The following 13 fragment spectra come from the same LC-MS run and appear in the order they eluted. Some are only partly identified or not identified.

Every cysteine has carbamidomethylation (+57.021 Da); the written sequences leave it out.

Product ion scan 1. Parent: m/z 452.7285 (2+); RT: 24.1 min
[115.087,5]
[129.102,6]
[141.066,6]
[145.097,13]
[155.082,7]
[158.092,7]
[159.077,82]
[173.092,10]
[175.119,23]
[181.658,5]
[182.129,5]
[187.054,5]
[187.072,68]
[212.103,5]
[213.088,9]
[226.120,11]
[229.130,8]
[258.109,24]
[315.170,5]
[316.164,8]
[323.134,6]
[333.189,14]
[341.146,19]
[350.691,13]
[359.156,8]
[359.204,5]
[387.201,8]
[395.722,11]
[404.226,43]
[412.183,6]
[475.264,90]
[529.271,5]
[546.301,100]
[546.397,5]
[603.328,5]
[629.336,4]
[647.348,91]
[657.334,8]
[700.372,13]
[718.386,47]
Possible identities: {"DAATAAASAR": "firm, 99%"}
Calculated mass: 903.4410 Da; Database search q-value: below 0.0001; Residues whose order the peaks leave open: D1-A2, S8-A9
Identified fragments: 546.301 -> y6+; 647.348 -> y7+; 475.264 -> y5+; 159.077 -> a2+; 187.072 -> b2+; 718.386 -> y8+; 404.226 -> y4+; 258.109 -> b3+; 175.119 -> y1+; 341.146 -> b4-H2O+; 333.189 -> y3+; 350.691 -> y8-H2O++; 145.097 -> internal AT-CO; 700.372 -> y8-H2O+; 173.092 -> internal AT; 359.156 -> b4+; 229.130 -> y2-NH3+; 387.201 -> y4-NH3+; 316.164 -> y3-NH3+; 158.092 -> y1-NH3+; 155.082 -> internal AT-H2O; 412.183 -> b5-H2O+; 529.271 -> y6-NH3+; 315.170 -> y7-H2O++; 629.336 -> y7-H2O+

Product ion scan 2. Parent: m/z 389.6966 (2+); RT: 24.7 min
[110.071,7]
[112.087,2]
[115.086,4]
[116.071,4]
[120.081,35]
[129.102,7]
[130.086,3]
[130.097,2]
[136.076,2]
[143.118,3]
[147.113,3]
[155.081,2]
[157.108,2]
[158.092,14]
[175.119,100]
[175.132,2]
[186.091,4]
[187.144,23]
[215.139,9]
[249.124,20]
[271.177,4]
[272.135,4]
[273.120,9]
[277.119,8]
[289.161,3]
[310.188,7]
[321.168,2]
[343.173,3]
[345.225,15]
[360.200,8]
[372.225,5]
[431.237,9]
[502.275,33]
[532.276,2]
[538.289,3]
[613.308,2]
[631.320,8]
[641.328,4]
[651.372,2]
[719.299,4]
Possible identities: {"FEAAAGGR": "firm, 99%"}
Calculated mass: 777.3770 Da; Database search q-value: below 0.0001; Residues whose order the peaks leave open: none
Identified fragments: 175.119 -> y1+; 120.081 -> imm(F); 502.275 -> y6+; 249.124 -> a2+; 158.092 -> y1-NH3+; 431.237 -> y5+; 277.119 -> b2+; 631.320 -> y7+; 360.200 -> y4+; 272.135 -> y3-NH3+; 343.173 -> y4-NH3+; 289.161 -> y3+; 112.087 -> imm(R-NH3); 613.308 -> y7-H2O+; 157.108 -> y1-H2O+

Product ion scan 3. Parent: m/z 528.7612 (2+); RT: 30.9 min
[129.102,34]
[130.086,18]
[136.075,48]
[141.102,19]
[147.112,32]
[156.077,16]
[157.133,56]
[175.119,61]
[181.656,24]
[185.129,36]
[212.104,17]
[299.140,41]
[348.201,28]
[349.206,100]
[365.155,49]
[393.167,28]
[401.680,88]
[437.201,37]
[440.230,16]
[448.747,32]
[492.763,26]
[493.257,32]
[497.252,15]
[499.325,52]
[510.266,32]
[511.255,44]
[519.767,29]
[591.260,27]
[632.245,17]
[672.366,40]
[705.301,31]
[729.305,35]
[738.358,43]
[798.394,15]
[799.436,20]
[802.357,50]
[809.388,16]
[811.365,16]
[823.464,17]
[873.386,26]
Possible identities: {"CPNGEPGVVK": "good, 90%"}
Calculated mass: 1055.5070 Da; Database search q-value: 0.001; Residues whose order the peaks leave open: N3-E5, P6-V9
Identified fragments: 499.325 -> y5+; 129.102 -> y1-H2O+; 448.747 -> y9++; 147.112 -> y1+; 799.436 -> y8+; 130.086 -> y1-NH3+; 440.230 -> y9-NH3++
Looks chimeric with: AIAPNGPM[+15.9949]DR [z=2] - 175.119 -> y1+; 185.129 -> b2+; 591.260 -> y5+; 705.301 -> y6+; 802.357 -> y7+; 873.386 -> y8+

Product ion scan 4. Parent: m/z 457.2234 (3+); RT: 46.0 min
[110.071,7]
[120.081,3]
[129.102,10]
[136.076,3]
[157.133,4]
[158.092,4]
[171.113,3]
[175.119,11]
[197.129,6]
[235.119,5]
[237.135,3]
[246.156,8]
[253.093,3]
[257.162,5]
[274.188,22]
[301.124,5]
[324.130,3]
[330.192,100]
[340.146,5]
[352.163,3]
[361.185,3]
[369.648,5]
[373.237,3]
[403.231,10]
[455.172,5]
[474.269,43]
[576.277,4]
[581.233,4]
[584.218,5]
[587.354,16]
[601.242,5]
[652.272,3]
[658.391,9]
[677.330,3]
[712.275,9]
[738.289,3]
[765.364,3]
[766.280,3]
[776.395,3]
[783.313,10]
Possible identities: {"MAHDEQALAEVR": "firm, 99%"}
Calculated mass: 1368.6456 Da; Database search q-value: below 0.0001; Residues whose order the peaks leave open: M1-H3
Identified fragments: 474.269 -> y4+; 274.188 -> y2+; 587.354 -> y5+; 175.119 -> y1+; 403.231 -> y3+; 783.313 -> b7+; 712.275 -> b6+; 658.391 -> y6+; 110.071 -> imm(H); 455.172 -> b4+; 340.146 -> b3+; 584.218 -> b5+; 257.162 -> y2-NH3+; 158.092 -> y1-NH3+; 253.093 -> internal HD; 324.130 -> internal AHD; 766.280 -> b7-NH3+

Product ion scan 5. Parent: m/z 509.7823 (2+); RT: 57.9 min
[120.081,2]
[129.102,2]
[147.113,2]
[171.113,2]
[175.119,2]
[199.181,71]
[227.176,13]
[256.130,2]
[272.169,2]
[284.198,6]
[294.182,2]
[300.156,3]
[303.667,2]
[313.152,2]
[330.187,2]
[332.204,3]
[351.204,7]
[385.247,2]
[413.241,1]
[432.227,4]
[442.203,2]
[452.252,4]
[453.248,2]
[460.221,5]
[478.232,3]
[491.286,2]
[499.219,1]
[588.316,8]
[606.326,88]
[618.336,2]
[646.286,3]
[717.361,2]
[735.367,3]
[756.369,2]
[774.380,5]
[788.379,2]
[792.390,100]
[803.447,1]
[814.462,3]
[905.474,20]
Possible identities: {"IIGEPGTGFK": "firm, 99%"}
Calculated mass: 1017.5495 Da; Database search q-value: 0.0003; Residues whose order the peaks leave open: P5-G6
Identified fragments: 792.390 -> y8+; 606.326 -> y6+; 199.181 -> a2+; 905.474 -> y9+; 227.176 -> b2+; 588.316 -> y6-H2O+; 351.204 -> y3+; 284.198 -> b3+; 774.380 -> y8-H2O+; 460.221 -> internal PGTGF; 452.252 -> y4+; 735.367 -> y7+; 300.156 -> internal IGE; 717.361 -> y7-H2O+; 120.081 -> imm(F); 313.152 -> internal PGTG; 256.130 -> internal PGT; 303.667 -> y6++; 129.102 -> y1-H2O+; 294.182 -> y2+; 385.247 -> a4+; 147.113 -> y1+; 171.113 -> internal IG; 413.241 -> b4+

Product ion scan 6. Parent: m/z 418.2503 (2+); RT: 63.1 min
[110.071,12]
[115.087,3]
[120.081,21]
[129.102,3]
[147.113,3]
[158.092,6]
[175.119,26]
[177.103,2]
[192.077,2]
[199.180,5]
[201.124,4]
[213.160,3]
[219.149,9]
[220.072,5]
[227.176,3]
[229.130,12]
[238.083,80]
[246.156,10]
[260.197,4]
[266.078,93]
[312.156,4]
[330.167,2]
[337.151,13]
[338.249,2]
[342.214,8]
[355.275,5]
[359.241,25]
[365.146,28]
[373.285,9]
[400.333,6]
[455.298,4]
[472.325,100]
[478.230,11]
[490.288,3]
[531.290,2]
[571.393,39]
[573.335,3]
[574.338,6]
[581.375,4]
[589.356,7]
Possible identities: {"FVVTEIK": "good, 90%"}
Calculated mass: 834.4851 Da; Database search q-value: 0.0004; Residues whose order the peaks leave open: F1-V2, T4-E5
Identified fragments: 120.081 -> imm(F); 229.130 -> b2-H2O+; 219.149 -> a2+; 589.356 -> y5+; 260.197 -> y2+; 129.102 -> y1-H2O+; 490.288 -> y4+; 147.113 -> y1+

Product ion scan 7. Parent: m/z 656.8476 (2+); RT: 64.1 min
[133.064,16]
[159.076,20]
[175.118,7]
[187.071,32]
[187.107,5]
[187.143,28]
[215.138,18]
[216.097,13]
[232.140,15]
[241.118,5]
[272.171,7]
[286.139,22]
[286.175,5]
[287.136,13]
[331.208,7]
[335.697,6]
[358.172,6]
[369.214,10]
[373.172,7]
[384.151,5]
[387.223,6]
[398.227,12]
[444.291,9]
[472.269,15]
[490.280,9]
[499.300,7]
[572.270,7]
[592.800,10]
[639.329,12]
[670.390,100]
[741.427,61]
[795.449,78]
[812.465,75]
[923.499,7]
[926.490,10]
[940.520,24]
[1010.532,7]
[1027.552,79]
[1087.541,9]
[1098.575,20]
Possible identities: {"DAVSQAAPELVGR": "firm, 99%"}
Calculated mass: 1311.6783 Da; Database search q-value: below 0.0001; Residues whose order the peaks leave open: D1-A2, P8-E9
Identified fragments: 670.390 -> y6+; 1027.552 -> y10+; 812.465 -> y8+; 741.427 -> y7+; 187.071 -> b2+; 940.520 -> y9+; 286.139 -> b3+; 159.076 -> a2+; 232.140 -> y2+; 216.097 -> internal SQ; 287.136 -> internal SQA; 398.227 -> y8-NH3++; 444.291 -> y4+; 373.172 -> b4+; 1010.532 -> y10-NH3+; 572.270 -> b6+; 923.499 -> y9-NH3+; 331.208 -> y3+; 175.118 -> y1+; 358.172 -> internal SQAA; 335.697 -> y6++; 187.107 -> internal VS

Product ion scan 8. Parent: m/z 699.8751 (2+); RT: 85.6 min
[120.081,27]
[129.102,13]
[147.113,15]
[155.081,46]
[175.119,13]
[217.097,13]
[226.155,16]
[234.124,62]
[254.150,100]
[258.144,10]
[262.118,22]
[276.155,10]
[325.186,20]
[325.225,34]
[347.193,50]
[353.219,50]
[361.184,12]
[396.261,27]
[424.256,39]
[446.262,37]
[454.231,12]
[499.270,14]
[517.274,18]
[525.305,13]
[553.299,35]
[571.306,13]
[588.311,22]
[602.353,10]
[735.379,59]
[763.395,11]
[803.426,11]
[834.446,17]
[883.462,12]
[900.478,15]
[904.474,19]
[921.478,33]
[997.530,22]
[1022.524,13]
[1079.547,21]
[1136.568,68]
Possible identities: {"GITMIDTIQGPPR": "tentative, 60%"}
Identified fragments: 254.150 -> b3-H2O+; 175.119 -> y1+; 883.462 -> y8+

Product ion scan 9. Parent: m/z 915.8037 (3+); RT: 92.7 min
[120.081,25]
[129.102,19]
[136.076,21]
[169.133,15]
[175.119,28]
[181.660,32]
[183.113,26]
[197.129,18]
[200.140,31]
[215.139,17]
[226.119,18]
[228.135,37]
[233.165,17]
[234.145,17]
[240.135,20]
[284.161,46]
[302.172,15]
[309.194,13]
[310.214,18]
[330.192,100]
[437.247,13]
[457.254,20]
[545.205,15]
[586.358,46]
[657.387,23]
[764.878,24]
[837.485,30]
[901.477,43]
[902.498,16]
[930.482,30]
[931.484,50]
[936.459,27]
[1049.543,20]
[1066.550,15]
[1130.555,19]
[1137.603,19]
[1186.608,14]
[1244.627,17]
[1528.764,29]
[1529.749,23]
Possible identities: {"QVVQIVGTQTYPTSGHLNMTTVSQR": "good, 90%"}
Calculated mass: 2744.3916 Da; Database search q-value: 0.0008; Residues whose order the peaks leave open: Q1-V2, V3-Y11, P12-G15, N18-Q24
Identified fragments: 284.161 -> internal TTV-H2O; 228.135 -> b2+; 200.140 -> a2+; 1528.764 -> y14+; 175.119 -> y1+; 936.459 -> y8+; 764.878 -> y14++; 136.076 -> imm(Y); 1049.543 -> y9+; 302.172 -> internal TTV; 1186.608 -> y10+; 309.194 -> b3-H2O+; 437.247 -> b4-H2O+

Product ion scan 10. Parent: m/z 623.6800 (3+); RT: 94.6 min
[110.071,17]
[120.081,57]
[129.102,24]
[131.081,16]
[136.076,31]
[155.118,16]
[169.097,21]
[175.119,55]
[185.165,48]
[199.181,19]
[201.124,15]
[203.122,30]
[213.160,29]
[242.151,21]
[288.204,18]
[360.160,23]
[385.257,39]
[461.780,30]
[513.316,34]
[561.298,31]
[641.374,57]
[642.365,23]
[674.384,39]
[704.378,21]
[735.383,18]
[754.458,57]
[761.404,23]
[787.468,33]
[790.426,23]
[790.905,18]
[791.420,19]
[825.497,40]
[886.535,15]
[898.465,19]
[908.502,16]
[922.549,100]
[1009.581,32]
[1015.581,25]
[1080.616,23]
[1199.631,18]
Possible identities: {"VLVDNTFASPALQQPLR": "firm, 99%"}
Calculated mass: 1868.0156 Da; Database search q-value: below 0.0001; Residues whose order the peaks leave open: V1-L2, V3-F7
Identified fragments: 922.549 -> y8+; 120.081 -> imm(F); 641.374 -> y5+; 754.458 -> y6+; 175.119 -> y1+; 185.165 -> a2+; 825.497 -> y7+; 385.257 -> y3+; 513.316 -> y4+; 1009.581 -> y9+; 461.780 -> y8++; 213.160 -> b2+; 1080.616 -> y10+; 169.097 -> internal PA; 242.151 -> internal LQ; 288.204 -> y2+

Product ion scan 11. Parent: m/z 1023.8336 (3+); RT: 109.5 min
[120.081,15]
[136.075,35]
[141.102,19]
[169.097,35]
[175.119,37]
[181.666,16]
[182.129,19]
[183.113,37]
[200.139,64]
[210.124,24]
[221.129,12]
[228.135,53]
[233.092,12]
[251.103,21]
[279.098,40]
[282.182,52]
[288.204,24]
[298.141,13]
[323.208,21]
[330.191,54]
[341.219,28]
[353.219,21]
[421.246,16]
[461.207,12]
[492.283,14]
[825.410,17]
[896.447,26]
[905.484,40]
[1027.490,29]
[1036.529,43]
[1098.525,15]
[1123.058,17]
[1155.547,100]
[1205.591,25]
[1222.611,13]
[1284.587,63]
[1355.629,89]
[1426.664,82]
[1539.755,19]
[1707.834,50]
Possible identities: {"YDVTFSLGDGLRPGSIADANDAAQFAELR": "good, 90%"}
Calculated mass: 3068.4839 Da; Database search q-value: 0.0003; Residues whose order the peaks leave open: Y1-D2, V3-F5, S6-D9, G10-D18, A19-D21, A22-E27
Identified fragments: 1036.529 -> y20++; 905.484 -> y8+; 279.098 -> b2+; 175.119 -> y1+; 136.075 -> imm(Y); 1205.591 -> y11+; 288.204 -> y2+; 251.103 -> a2+; 120.081 -> imm(F); 1222.611 -> y24++; 461.207 -> b4-H2O+
Looks chimeric with: QVLPALAAEGAMASYALSER [z=2] - 228.135 -> b2+; 341.219 -> b3+; 825.410 -> y7+; 896.447 -> y8+; 1027.490 -> y9+; 1098.525 -> y10+; 1155.547 -> y11+; 1284.587 -> y12+; 1355.629 -> y13+; 1426.664 -> y14+; 1539.755 -> y15+; 1707.834 -> y17+

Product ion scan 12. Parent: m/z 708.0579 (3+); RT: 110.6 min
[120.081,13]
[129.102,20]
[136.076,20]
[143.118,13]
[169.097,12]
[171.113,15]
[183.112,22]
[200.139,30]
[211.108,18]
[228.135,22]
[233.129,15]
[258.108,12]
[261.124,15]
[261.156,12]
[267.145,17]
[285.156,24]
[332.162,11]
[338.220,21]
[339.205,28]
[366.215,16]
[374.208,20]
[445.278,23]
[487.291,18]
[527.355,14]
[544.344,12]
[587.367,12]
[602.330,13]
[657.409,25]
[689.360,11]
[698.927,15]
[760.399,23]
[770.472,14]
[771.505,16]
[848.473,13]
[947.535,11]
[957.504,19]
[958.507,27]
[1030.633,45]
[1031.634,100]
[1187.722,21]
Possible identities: {"LPWPPGTVVYEIDQPAVIK": "tentative, 60%"}
Identified fragments: 136.076 -> imm(Y); 129.102 -> y1-H2O+; 527.355 -> y5+; 848.473 -> b8+; 947.535 -> b9+
Looks chimeric with: QVGVPYILVALNK [z=2] - 228.135 -> b2+; 261.156 -> y2+; 285.156 -> b3+; 445.278 -> y4+; 544.344 -> y5+; 1030.633 -> y9+

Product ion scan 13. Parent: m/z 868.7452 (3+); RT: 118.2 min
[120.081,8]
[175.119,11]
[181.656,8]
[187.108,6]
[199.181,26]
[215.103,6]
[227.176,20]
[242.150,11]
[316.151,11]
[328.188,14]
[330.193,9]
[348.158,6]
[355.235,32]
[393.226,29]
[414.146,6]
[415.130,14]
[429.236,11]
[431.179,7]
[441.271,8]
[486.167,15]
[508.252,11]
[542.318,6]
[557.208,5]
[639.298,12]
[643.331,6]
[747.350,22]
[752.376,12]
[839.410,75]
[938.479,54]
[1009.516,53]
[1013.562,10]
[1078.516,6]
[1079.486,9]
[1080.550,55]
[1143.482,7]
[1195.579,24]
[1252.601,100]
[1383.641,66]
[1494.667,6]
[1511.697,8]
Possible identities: {"LSTDVATELFAELAGCSSSIEM[+15.9949]TR": "tentative, 60%"}
Identified fragments: 175.119 -> y1+; 1079.486 -> y10-CH4SO+; 120.081 -> imm(F); 1143.482 -> y10+
Looks chimeric with: LLQMGDAAVSLMDAFR [z=2] - 227.176 -> b2+; 355.235 -> b3+; 393.226 -> y3+; 508.252 -> y4+; 752.376 -> y6+; 839.410 -> y7+; 938.479 -> y8+; 1009.516 -> y9+; 1080.550 -> y10+; 1195.579 -> y11+; 1252.601 -> y12+; 1383.641 -> y13+; 1511.697 -> y14+

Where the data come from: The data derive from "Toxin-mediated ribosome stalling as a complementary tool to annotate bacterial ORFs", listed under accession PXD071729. Species of origin: Mycobacterium tuberculosis H37Rv. The proteins were cleaved with trypsin. The mass spectrometer used for acquisition was Orbitrap Eclipse.